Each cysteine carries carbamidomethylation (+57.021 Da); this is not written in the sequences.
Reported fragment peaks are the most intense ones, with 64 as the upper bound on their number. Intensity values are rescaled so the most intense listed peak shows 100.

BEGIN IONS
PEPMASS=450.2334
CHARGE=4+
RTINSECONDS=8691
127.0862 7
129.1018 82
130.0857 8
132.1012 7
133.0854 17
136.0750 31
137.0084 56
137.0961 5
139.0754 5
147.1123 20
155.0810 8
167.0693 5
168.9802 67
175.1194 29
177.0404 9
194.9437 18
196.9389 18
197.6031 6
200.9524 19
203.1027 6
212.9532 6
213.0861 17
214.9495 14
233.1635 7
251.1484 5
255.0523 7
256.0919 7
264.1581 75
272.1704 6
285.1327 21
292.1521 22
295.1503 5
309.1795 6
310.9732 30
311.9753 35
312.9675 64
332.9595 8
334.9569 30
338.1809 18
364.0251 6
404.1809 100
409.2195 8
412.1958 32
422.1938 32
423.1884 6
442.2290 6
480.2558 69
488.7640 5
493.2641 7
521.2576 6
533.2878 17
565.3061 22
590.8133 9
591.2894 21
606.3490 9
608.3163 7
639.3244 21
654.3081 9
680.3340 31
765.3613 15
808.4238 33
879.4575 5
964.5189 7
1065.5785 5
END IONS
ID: HFHVPDTGVKDNIYR, confident, 99%
Theoretical neutral mass: 1796.8958 Da
Mass error: +4.8 ppm
Bond coverage: 10 of 14
Order taken from the database: H1-F2, P5-D6, G8-V9, N12-I13
Ion assignments:
136.08  Y immonium
175.12  y1
285.13  b2
338.18  y2
404.18  b3-H2O
422.19  b3
493.26  a4
521.26  b4
533.29  y9²⁺
565.31  y4
639.32  y11²⁺
680.33  y5
808.42  y6
964.52  y8
1065.58  y9

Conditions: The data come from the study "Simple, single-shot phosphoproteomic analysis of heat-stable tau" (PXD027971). Species in the dataset: Macaca mulatta and Rattus norvegicus. Sample conditions: material: dorsolateral prefrontal cortex; time: 25.3 years of age; age group: aged; extract: heat-stable fraction, total lysate (unenriched). For digestion, trypsin was used. Note that the instrument was Q Exactive.